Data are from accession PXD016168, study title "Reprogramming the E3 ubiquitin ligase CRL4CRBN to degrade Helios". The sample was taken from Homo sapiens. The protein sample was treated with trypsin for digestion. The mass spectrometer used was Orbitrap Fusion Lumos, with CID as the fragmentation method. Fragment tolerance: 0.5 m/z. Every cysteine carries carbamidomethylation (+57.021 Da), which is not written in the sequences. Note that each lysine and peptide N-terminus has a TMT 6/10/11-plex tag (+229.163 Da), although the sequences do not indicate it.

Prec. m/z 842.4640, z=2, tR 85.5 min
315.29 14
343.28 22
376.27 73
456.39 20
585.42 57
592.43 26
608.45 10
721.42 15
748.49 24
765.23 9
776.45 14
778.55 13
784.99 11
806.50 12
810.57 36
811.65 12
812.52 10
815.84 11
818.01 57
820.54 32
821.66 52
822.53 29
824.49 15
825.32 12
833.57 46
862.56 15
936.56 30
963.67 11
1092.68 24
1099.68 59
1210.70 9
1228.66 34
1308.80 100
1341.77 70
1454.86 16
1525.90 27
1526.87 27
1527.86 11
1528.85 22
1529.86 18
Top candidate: ILEYNTETDK (confidence 0.99)
Calculated monoisotopic mass: 1682.9133 Da; Backbone bonds with an ion: 8 of 9; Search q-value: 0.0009; Protein match: Kelch-like protein 7 (KLHL7, Q8IXQ5); Species: Homo sapiens; Specificity: one end was not made by the enzyme; Stretches of unproven order: T8-D9
Explained peaks: a1 (315.29); b1 (343.28); y1 (376.27); b2 (456.39); b3 (585.42); y3 (592.43); y4 (721.42); b4 (748.49); y5 (822.53); precursor-H2O 2+ (833.57); b5 (862.56); y6 (936.56); b6 (963.67); b7 (1092.68); y7 (1099.68); y8-H2O (1210.70); y8 (1228.66); b9 (1308.80); y9 (1341.77)